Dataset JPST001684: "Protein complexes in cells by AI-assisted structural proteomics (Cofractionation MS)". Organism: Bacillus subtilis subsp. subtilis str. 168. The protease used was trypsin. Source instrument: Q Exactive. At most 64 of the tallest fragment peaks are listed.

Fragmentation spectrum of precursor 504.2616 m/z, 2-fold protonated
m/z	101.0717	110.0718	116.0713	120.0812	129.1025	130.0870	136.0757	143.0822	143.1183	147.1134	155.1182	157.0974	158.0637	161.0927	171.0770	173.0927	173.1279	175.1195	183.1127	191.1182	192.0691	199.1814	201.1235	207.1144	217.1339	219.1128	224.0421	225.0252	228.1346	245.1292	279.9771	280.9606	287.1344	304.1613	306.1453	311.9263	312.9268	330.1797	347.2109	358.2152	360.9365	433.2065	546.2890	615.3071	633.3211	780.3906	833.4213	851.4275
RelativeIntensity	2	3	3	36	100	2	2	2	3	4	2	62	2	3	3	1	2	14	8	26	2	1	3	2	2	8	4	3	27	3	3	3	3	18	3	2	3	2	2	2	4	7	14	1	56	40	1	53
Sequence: GVAFSLEER - 0.50; else GVAFSIEER - 0.50
The sequence fits with Ile and with Leu.
Precursor neutral mass: 1006.509 Da
Ion assignments, assuming the first: 175.12 is y1, 304.16 is y2, 433.21 is y3, 546.29 is y4, 633.32 is y5, 780.39 is y6, 851.43 is y7, 157.10 is b2, 228.13 is b3, 287.13 is y2-NH3, 615.31 is y5-H2O, 833.42 is y7-H2O, 129.10 is a2, 173.13 is internal SL-CO, 183.11 is internal SL-H2O, 191.12 is internal AF-CO, 201.12 is internal SL, 219.11 is internal AF, 306.15 is internal AFS, 120.08 is F immonium